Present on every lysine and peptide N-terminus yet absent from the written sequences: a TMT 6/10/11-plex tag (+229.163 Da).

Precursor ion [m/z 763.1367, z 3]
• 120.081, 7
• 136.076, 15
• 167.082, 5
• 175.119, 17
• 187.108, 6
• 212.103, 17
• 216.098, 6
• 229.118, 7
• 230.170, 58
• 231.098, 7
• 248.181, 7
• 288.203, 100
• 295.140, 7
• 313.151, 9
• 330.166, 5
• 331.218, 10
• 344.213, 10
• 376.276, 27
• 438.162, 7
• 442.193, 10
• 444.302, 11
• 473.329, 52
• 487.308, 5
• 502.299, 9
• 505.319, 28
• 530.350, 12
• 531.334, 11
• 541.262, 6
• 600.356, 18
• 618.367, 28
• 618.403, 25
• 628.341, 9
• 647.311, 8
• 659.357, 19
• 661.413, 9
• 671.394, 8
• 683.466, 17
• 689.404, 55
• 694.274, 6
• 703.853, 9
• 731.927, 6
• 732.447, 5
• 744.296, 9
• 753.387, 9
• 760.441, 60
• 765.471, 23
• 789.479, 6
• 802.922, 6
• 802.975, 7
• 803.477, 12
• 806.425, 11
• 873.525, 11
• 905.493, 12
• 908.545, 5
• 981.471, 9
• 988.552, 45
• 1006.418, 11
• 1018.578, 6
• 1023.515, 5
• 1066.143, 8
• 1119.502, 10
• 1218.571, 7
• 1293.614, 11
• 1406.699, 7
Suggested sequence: NLSDFVITQKPIPK (prob. 0.99)
Formula: C98[13C]12H182N21[15N]3O27
Monoisotopic mass: 2286.3920 Da
Explained intensity: 24%
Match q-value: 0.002
Precursor neutral mass: 2286.388 Da
Order not shown by the fragments: L2-D4, T8-K10, P11-I12
Peaks accounted for:
120.081	Imm-F
230.170	whole tag
344.213	b1
376.276	y1
473.329	y2
659.357	b4
683.466	y4
802.975	b10²⁺
803.477	b10²⁺ iso1
806.425	b5
905.493	b6
1018.578	b7

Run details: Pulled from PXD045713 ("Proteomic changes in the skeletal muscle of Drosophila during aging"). The sample was obtained from Drosophila melanogaster. For digestion, trypsin was used. The mass spectrometer used was Orbitrap Fusion, with HCD as the fragmentation method.